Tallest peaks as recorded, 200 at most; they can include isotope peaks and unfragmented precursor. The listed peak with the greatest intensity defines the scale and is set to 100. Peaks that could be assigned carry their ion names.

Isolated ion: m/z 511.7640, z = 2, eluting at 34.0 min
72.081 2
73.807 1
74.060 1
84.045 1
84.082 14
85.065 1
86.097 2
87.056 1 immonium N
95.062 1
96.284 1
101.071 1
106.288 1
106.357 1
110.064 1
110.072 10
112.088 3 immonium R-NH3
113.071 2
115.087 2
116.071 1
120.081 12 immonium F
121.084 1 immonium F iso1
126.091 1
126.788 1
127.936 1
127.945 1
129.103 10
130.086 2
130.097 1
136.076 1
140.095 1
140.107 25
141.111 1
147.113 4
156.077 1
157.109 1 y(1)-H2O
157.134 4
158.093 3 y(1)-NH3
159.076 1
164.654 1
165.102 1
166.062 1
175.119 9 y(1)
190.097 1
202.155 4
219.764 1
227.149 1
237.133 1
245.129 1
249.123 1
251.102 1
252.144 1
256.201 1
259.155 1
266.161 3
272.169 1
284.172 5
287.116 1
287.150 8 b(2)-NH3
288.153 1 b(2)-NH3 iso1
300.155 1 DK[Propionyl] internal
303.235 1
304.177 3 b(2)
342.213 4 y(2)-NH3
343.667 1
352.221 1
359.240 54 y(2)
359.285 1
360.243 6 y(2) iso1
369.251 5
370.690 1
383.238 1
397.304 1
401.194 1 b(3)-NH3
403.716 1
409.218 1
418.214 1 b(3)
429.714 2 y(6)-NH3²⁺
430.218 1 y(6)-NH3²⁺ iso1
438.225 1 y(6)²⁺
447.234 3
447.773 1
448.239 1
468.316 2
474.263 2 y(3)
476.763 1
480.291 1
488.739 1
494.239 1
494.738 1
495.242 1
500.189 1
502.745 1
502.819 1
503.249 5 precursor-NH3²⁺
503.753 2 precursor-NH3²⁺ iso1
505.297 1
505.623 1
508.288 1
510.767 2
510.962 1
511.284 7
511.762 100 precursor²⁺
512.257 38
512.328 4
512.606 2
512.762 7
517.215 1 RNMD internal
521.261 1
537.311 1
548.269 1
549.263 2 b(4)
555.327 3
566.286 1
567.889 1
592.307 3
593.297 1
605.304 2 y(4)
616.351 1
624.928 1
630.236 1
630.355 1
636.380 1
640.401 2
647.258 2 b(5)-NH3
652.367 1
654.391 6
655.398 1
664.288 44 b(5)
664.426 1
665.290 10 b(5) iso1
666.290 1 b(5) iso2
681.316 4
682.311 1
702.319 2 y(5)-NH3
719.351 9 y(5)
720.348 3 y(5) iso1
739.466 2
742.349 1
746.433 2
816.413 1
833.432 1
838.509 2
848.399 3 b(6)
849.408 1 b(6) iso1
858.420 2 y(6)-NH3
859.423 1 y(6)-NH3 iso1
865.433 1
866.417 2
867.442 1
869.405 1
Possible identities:
1) FRNMDK[Propionyl]R (90%)
Theoretical neutral mass: 1021.5127 Da | Explained intensity: 55% | Protein's organism: Homo sapiens | Residues whose order the peaks leave open: none

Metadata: organism=Homo sapiens. enzyme=trypsin. Instrument used: Q Exactive HF. Fragmentation used: HCD.